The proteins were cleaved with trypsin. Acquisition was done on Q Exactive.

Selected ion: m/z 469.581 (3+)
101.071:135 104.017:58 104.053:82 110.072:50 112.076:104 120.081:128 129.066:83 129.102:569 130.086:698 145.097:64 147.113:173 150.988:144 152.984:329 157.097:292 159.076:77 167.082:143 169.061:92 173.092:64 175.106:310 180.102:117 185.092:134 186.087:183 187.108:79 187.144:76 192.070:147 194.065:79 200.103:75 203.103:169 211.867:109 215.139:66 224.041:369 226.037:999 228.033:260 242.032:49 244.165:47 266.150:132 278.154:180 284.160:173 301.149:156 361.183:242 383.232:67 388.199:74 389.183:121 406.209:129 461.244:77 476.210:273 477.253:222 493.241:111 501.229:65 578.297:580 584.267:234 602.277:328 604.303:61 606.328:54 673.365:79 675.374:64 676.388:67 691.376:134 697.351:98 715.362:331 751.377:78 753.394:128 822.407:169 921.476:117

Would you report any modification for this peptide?
No modifications to list.

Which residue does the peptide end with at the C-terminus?
Arginine, R.

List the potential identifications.
TTPSVVAFKDGER
Match confidence: 99%
Runners-up: none close

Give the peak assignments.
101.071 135 unassigned
104.017 58 unassigned
104.053 82 unassigned
110.072 50 unassigned
112.076 104 unassigned
120.081 128 imm F
129.066 83 unassigned
129.102 569 unassigned
130.086 698 unassigned
145.097 64 unassigned
147.113 173 unassigned
150.988 144 unassigned
152.984 329 unassigned
157.097 292 unassigned
159.076 77 unassigned
167.082 143 unassigned
169.061 92 unassigned
173.092 64 unassigned
175.106 310 a2
180.102 117 unassigned
185.092 134 b2-H2O
186.087 183 unassigned
187.108 79 unassigned
187.144 76 unassigned
192.070 147 unassigned
194.065 79 unassigned
200.103 75 unassigned
203.103 169 b2
211.867 109 unassigned
215.139 66 unassigned
224.041 369 unassigned
226.037 999 unassigned
228.033 260 unassigned
242.032 49 unassigned
244.165 47 unassigned
266.150 132 unassigned
278.154 180 unassigned
284.160 173 unassigned
301.149 156 unassigned
361.183 242 y3
383.232 67 unassigned
388.199 74 unassigned
389.183 121 unassigned
406.209 129 unassigned
461.244 77 y8++
476.210 273 y4
477.253 222 unassigned
493.241 111 unassigned
501.229 65 unassigned
578.297 580 unassigned
584.267 234 unassigned
602.277 328 unassigned
604.303 61 y5
606.328 54 unassigned
673.365 79 unassigned
675.374 64 unassigned
676.388 67 unassigned
691.376 134 unassigned
697.351 98 unassigned
715.362 331 unassigned
751.377 78 y6
753.394 128 unassigned
822.407 169 y7
921.476 117 y8
Further peaks fit a co-eluting peptide: KGEEGTLLTAQMK/3 at m/z 469.25, with 147.113 y1 | 278.154 y2 | 406.209 y3 | 501.229 b5 | 578.297 y5 | 602.277 b6 | 691.376 y6 | 715.362 b7